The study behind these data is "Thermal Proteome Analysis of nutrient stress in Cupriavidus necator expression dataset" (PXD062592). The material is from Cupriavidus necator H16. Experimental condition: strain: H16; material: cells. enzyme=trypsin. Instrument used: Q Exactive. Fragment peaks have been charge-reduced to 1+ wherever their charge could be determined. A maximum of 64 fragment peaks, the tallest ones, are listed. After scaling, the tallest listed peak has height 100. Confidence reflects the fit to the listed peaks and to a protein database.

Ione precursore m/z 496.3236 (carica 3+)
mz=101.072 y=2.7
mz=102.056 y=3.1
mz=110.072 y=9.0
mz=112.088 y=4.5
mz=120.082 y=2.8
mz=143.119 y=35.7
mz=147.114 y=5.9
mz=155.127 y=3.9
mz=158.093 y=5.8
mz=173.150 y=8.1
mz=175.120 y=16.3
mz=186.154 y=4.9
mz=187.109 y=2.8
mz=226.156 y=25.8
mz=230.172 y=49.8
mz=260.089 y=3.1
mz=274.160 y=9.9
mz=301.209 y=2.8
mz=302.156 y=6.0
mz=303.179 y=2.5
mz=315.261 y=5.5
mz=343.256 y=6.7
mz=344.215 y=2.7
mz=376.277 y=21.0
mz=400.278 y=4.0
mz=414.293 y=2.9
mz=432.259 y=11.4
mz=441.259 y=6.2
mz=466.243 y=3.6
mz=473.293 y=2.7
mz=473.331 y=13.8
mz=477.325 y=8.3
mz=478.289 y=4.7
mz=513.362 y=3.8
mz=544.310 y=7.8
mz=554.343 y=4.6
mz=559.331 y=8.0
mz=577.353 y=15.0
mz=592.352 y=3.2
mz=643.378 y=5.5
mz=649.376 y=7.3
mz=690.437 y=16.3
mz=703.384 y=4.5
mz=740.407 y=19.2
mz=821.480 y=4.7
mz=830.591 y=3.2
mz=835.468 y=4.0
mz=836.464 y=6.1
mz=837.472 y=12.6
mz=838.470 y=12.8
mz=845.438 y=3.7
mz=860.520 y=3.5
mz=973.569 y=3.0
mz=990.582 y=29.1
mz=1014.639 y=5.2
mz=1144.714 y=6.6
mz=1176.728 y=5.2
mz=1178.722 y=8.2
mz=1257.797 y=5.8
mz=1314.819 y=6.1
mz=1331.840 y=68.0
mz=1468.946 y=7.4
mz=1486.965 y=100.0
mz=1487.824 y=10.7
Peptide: [+229.1629]-LANEK[+229.1629]PK[+229.1629] (good)
Modifications: a TMT 6/10/11-plex tag on the N-terminus, a TMT 6/10/11-plex tag on K5 and a TMT 6/10/11-plex tag on K7 | Formula: C59[13C]12H122N13[15N]3O17 | Precursor mass error: +0.1 ppm | Precursor neutral mass: 1485.949 Da | Residues the ladder does not order: N3-E4
Peaks accounted for: precursor = 1486.965, cleaved tag = 230.172, y1 = 376.277, y2 = 473.331, b1 = 343.256, y6 = 1144.714, a1 = 315.261, b5 = 1014.639, y3 = 830.591, imm E = 102.056, b2 = 414.293